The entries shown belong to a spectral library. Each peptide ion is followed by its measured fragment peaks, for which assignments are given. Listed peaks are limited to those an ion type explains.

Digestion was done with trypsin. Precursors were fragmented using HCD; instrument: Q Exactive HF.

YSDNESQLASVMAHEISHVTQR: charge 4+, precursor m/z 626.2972
[783.396, 100] y(14)++
[747.878, 91] y(13)++
[839.939, 60] y(15)++
[654.828, 57] y(11)++
[969.512, 53] y(8)
[727.385, 50] y(6)
[553.789, 50] y(9)++
[1106.570, 43] y(9)
[223.108, 33] a(2)
[589.307, 32] y(10)++
[947.484, 28] y(17)++
[704.361, 27] y(12)++
[1177.608, 25] y(10)
[216.098, 25] SQ internal
[404.225, 24] y(3)
[503.293, 20] y(4)
[824.306, 19] b(7)
[1308.647, 16] y(11)
[251.102, 15] b(2)
[609.216, 15] b(5)
[640.352, 15] y(5)
[230.077, 15] DN internal
[807.282, 14] b(7)-NH3
[895.455, 13] y(16)-NH3++
[175.119, 12] y(1)
[244.093, 12] NE internal
[446.152, 11] SDNE internal
[903.968, 10] y(16)++
[185.129, 9] LA internal
[806.292, 9] b(7)-H2O
[317.109, 8] SDN internal
[774.390, 8] y(14)-H2O++
[359.119, 8] DNE internal
[329.182, 8] SQL internal
[678.236, 8] b(6)-H2O
[267.108, 8] HE internal
Confidence: confident

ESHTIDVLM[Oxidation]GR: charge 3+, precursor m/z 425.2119
[379.176, 100] y(3)
[315.178, 82] y(3)-CH4SO
[492.260, 64] y(4)
[428.262, 60] y(4)-CH4SO
[665.289, 59] b(6)-H2O
[683.300, 56] b(6)
[110.072, 48] H immonium
[232.141, 36] y(2)
[437.178, 26] b(4)-H2O
[246.634, 23] y(4)++
[782.369, 22] b(7)
[175.119, 20] y(1)
[764.358, 19] b(7)-H2O
[550.262, 17] b(10)++
[336.131, 15] b(3)-H2O
[455.188, 14] b(4)
[527.330, 14] y(5)-CH4SO
[158.093, 13] y(1)-NH3
[354.141, 11] b(3)
[467.225, 11] HTID internal
[706.355, 10] y(6)
[642.357, 9] y(6)-CH4SO
[591.329, 9] y(5)
Confidence: confident

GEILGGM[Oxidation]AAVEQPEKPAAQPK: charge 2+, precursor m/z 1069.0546
[965.541, 100] y(9)
[611.352, 74] y(6)
[244.165, 60] y(2)
[1222.643, 54] y(11)
[1037.053, 45] precursor-CH4SO++
[300.155, 45] b(3)
[1321.712, 38] y(12)
[1392.749, 32] y(13)
[1463.786, 25] y(14)
[1076.576, 24] y(10)-NH3
[355.197, 23] y(3)-NH3
[739.447, 21] y(7)
[1093.600, 18] y(10)
[816.392, 17] b(9)
[368.193, 16] PAAQ internal
[862.935, 15] y(17)++
[1724.865, 15] y(17)
[1660.866, 14] y(17)-CH4SO
[745.355, 14] b(8)
[919.478, 13] y(18)++
[187.071, 13] b(2)
[915.461, 13] b(10)
[752.394, 12] b(9)-CH4SO
[887.477, 12] y(18)-CH4SO++
[594.325, 11] y(6)-NH3
[830.937, 11] y(17)-CH4SO++
[851.461, 10] y(8)-NH3
[1172.562, 10] b(12)
[226.155, 10] y(2)-H2O
[354.214, 9] y(3)-H2O
[1204.632, 9] y(11)-H2O
[1044.504, 9] b(11)
[272.160, 8] a(3)
[357.176, 8] VEQ internal
[681.357, 8] b(8)-CH4SO
Confidence: confident